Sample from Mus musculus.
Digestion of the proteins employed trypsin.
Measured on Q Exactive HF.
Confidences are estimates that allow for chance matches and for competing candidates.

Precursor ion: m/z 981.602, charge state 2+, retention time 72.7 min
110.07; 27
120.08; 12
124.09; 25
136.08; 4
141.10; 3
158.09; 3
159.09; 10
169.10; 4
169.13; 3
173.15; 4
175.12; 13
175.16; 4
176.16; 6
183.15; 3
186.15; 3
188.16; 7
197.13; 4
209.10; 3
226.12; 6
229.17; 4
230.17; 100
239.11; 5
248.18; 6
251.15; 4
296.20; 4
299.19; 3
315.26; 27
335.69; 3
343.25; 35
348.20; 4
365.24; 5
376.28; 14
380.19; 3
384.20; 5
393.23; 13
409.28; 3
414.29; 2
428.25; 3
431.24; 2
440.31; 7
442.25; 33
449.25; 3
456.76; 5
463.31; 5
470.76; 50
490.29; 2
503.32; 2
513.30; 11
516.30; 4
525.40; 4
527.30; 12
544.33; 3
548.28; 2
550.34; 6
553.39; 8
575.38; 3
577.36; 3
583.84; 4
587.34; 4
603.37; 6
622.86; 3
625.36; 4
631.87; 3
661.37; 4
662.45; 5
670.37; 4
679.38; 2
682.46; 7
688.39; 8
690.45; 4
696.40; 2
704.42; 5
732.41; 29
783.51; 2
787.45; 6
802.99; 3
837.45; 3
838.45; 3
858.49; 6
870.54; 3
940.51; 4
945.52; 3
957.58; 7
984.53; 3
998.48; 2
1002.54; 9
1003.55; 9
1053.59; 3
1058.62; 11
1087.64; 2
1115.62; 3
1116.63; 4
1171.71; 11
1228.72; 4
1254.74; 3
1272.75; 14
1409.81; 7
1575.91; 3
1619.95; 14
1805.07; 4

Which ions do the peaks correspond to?
y1 at 175.12, y6 at 682.46, y7 at 783.51, y8 at 870.54, y9 at 957.58, y10 at 1058.62, y11 at 1171.71, y12 at 1272.75, y13 at 1409.81, y15 at 1619.95, b1 at 343.25, b2 at 440.31, b3 at 553.39, b4 at 690.45, b13 at 1575.91, y1-NH3 at 158.09, y11-H2O++ at 577.36, y12-H2O at 1254.74, y13-H2O++ at 696.40, b10-H2O++ at 631.87, a1 at 315.26, a3 at 525.40, a4 at 662.45, internal PVV at 296.20, internal PLH at 348.20, internal PVVL at 409.28, internal PLHT at 449.25, imm(H) at 110.07, intact tag at 230.17

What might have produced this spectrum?
[+229.1629]-LPLHTLTSSTPVVLVR
Estimated probability: 0.99

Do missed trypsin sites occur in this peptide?
Count: 0.

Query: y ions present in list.
y1, y6, y7, y8, y9, y10, y11, y12, y13 and y15.

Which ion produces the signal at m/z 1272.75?
mz=1272.75; ion=y12; description=the last 12 residues (TLTSSTPVVLVR), charge 1+